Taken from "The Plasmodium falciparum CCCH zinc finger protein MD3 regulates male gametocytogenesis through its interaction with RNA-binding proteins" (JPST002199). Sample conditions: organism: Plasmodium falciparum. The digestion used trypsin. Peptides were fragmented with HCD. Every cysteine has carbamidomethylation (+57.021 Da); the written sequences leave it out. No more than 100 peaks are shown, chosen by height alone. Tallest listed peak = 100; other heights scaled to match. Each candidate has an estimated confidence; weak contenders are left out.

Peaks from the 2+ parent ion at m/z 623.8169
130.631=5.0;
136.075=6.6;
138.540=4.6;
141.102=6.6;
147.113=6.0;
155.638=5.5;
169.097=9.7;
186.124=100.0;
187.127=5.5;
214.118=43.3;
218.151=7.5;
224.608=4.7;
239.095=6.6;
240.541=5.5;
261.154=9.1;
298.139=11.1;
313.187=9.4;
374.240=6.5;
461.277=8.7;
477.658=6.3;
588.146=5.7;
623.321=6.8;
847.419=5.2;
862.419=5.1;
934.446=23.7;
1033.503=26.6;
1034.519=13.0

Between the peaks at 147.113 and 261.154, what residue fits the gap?
Gap 114.041: asparagine (N), residue mass 114.043.

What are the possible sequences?
NVVSEEQSINK
Match probability: 99%

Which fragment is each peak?
  147.11 y1
  186.12 a2
  187.13 a2 M+1
  214.12 b2
  261.15 y2
  313.19 b3
  374.24 y3
  461.28 y4
  847.42 y7
  934.45 y8
  1033.50 y9